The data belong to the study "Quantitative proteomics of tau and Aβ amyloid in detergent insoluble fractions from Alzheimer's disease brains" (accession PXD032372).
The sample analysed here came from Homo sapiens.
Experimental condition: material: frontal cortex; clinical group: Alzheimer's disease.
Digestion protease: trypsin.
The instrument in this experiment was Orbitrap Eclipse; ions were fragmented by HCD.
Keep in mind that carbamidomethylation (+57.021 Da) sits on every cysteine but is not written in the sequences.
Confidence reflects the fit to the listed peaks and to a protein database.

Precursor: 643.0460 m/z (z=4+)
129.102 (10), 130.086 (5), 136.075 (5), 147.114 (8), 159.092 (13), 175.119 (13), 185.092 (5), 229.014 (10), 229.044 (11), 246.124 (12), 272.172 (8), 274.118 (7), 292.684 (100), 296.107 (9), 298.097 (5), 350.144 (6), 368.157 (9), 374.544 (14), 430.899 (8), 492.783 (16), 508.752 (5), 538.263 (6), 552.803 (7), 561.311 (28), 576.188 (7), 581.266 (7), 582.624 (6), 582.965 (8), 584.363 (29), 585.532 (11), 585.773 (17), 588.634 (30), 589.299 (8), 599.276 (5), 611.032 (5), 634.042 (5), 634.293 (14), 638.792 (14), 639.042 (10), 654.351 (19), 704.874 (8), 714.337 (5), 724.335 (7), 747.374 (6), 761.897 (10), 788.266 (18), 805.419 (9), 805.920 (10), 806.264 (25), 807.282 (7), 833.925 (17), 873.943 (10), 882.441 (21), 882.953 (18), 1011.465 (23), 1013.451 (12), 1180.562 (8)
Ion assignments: 292.684 = y5 2+, 588.634 = y16 3+, 584.363 = y5, 561.311 = y10 2+, 882.441 = y16 2+, 654.351 = y11 2+, 788.266 = b6-H2O, 833.925 = y15 2+, 492.783 = y9 2+, 638.792 = p-NH3 4+, 374.544 = y10 3+, 175.119 = y1, 159.092 = immonium W, 873.943 = y16-NH3 2+, 805.920 = y14 2+ isotope, 639.042 = p-NH3 4+ isotope, 761.897 = y13 2+, 805.419 = y14 2+, 368.157 = b3, 704.874 = y12 2+, 552.803 = y10-NH3 2+, 576.188 = internal-HCYD, 350.144 = b3-H2O, 298.097 = internal-HC, 136.075 = immonium Y
Interpretation: ETHCYDPGSNTWHTLADGPVRR
Est. probability: 0.99
Molecular formula: C109H161N35O36S; Calculated mass: 2568.1564 Da; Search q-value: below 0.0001; Source protein: Kelch-like protein 22 (KLHL22, Q53GT1); Position in protein: 462-483; Species: Homo sapiens